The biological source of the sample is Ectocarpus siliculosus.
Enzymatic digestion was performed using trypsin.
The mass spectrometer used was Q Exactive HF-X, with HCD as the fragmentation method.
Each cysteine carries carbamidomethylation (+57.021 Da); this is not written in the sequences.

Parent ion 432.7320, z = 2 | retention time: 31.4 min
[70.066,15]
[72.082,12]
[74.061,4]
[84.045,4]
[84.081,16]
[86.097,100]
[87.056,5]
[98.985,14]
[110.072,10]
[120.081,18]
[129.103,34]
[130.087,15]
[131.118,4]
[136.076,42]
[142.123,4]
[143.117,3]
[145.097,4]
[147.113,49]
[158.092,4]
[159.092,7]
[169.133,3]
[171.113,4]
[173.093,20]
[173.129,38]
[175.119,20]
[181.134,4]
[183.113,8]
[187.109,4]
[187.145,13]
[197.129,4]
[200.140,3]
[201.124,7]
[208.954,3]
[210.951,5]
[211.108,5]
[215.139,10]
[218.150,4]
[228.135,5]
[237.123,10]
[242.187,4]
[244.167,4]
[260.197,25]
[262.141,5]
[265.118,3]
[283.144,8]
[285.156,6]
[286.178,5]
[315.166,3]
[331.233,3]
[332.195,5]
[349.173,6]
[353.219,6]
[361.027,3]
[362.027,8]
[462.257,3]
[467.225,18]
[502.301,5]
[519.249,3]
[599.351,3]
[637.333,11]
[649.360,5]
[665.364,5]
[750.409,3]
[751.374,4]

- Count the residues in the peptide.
  7 residues in total.

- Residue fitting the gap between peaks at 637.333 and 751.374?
  For a gap of 114.041, the match is asparagine (N), with residue mass 114.043.

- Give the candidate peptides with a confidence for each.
  1. LNGIYER (confidence 95%)

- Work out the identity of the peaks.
  84.05 (imm E-H2O) | 86.10 (imm L/I) | 87.06 (imm N) | 136.08 (imm Y) | 158.09 (y1-NH3) | 175.12 (y1) | 200.14 (a2) | 211.11 (b2-NH3) | 228.14 (b2) | 285.16 (b3) | 467.23 (y3) | 637.33 (y5) | 751.37 (y6)

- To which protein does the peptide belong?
  Glutathione reductase (Esi_0119_0001, D7FI97), residues 154 to 160.

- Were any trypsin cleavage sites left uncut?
  Missed cleavages: none.